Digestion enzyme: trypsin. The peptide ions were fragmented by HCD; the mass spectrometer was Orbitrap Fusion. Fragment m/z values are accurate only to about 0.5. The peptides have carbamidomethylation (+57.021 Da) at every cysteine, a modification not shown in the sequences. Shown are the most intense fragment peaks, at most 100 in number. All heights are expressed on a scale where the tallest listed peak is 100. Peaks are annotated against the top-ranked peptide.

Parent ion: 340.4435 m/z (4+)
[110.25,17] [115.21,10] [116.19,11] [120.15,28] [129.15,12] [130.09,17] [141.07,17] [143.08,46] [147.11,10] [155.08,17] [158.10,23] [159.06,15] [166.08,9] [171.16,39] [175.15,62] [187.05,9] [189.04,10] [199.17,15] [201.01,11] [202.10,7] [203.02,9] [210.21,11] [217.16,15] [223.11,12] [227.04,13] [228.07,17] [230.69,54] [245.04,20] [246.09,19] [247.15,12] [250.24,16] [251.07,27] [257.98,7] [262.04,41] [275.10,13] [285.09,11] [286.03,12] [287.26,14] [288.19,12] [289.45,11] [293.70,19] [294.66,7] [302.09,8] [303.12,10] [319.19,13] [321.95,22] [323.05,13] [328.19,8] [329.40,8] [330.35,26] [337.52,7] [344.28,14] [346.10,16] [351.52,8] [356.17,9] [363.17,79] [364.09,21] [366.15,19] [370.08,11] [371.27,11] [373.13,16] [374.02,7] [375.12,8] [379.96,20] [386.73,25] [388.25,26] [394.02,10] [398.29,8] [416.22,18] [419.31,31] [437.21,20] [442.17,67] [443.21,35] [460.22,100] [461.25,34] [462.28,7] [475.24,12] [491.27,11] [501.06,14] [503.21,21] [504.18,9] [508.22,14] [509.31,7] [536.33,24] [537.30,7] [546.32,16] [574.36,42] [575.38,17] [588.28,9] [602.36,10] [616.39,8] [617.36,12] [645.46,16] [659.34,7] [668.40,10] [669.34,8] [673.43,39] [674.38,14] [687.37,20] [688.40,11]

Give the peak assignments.
175.15 (y1), 262.04 (y2), 363.17 (y3), 460.22 (y4), 230.69 (y4(2+)), 171.16 (b2), 286.03 (b3), 536.33 (b5), 673.43 (b6), 337.52 (b6(2+)), 394.02 (b7(2+)), 143.08 (a2), 364.09 (y3 13C), 461.25 (y4 13C), 674.38 (b6 13C)

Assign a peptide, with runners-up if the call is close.
- VADIHHLIPTSR: 0.99

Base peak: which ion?
The ion y4 accounts for m/z 460.22: the last 4 residues (PTSR), charge 1+.